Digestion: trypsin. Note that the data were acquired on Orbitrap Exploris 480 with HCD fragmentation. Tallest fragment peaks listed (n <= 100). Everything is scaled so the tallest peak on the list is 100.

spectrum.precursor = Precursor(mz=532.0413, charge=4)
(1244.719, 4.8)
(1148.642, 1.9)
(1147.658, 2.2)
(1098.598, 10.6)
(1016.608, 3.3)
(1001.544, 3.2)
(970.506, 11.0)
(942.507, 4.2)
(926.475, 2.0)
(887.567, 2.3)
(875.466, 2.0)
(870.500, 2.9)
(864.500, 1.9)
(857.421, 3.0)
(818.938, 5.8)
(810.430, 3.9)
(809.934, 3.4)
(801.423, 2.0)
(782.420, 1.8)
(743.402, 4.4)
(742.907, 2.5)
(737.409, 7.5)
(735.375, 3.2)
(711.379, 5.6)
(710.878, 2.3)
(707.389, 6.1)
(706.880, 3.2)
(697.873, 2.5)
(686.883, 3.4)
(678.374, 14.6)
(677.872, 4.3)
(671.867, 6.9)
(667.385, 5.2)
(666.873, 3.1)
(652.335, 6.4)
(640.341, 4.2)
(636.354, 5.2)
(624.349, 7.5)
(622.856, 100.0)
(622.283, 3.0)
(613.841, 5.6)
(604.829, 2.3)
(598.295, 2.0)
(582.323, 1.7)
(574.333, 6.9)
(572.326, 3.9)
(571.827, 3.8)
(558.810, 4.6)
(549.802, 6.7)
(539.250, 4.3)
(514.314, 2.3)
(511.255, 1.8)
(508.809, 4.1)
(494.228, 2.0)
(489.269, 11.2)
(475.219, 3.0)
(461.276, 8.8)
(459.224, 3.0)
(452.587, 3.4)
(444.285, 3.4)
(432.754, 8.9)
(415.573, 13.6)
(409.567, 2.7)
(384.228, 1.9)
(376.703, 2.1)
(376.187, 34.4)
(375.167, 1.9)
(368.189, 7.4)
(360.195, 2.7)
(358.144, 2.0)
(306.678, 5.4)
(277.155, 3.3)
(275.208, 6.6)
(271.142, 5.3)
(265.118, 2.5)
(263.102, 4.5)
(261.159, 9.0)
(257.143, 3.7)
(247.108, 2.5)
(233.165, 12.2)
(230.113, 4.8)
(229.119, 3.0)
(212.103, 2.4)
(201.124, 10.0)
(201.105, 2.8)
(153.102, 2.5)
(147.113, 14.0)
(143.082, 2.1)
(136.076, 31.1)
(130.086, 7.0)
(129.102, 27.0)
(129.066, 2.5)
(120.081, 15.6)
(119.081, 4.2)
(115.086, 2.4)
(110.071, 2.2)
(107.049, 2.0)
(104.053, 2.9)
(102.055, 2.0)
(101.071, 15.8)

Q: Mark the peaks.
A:
- y1 +K, 147.113
- y2 +K, 275.208
- y7, 887.567
- y7++, 444.285
- y8 +E, 1016.608
- y8++, 508.809
- y9 +M, 1147.658
- y9++, 574.333
- y10++ +P, 622.856
- y10+++, 415.573
- y11++ +Q, 686.883
- y12++ +T, 737.409
- y13++ +Y, 818.938
- b2 +IF, 261.159
- b3 +D, 376.187
- b4 +I, 489.269
- b5 +Y, 652.335
- y1-H2O, 129.102
- y1-NH3, 130.086
- y11-H2O++, 677.872
- y11-NH3++, 678.374
- y13-H2O++, 809.934
- y13-NH3++, 810.430
- b6-H2O, 735.375
- a2, 233.165
- a4, 461.276
- DI-CO internal, 201.124
- TQ-H2O internal, 212.103
- DI internal, 229.119
- TQ internal, 230.113
- YT-H2O internal, 247.108
- FD internal, 263.102
- YT internal, 265.118
- IY internal, 277.155
- PME internal, 358.144
- FDIY internal, 539.250
- imm. Q, 101.071
- imm. E, 102.055
- imm. M, 104.053
- imm. F, 120.081
- imm. Y, 136.076

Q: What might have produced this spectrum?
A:
1) IFDIYTQPMELRETIKK - confident, 99%

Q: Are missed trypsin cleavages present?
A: 2 skipped, after R12 and K16.

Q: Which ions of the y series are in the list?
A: y1, y2, y7, y8, y9, y10, y11, y12 and y13.

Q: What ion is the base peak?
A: The ion at m/z 622.856 is y10++, corresponding to the last 10 residues (PMELRETIKK), charge 2+.

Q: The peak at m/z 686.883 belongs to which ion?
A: Assignment for m/z 686.883: y11++, i.e. the last 11 residues (QPMELRETIKK), charge 2+.